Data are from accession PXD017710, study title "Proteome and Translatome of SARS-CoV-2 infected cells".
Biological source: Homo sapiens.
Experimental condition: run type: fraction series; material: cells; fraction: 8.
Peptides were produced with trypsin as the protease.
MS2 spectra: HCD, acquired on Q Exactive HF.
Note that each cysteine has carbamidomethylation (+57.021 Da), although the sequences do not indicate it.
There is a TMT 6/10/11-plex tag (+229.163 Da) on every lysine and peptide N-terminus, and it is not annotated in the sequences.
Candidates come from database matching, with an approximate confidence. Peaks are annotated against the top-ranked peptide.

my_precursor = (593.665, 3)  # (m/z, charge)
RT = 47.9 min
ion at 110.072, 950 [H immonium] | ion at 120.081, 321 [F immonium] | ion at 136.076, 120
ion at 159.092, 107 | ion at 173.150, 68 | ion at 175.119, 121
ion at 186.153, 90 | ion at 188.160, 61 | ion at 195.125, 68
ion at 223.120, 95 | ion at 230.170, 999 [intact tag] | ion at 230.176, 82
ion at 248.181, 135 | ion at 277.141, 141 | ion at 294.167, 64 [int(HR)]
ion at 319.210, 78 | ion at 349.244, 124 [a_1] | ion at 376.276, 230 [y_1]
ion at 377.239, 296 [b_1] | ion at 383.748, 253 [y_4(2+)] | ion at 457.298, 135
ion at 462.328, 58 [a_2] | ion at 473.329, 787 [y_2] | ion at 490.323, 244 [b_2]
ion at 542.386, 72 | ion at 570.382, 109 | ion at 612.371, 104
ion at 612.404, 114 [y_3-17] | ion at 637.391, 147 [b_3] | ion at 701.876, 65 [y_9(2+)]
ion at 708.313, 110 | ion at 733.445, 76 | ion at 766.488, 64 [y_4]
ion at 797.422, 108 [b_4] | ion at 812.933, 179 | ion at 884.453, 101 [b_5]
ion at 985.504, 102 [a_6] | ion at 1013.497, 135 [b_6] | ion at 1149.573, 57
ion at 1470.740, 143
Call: FLFCSEHRPK (high)
Formula: C76[13C]8H129N19[15N]2O19S; Intensity explained: 71%; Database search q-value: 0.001; From protein: High mobility group protein B2 (HMGB2, P26583); Location: 103-112; Organism: Homo sapiens; Observed mass: 1777.973 Da; Cleavage: one end was not made by the enzyme; Residues whose order the peaks leave open: H7-R8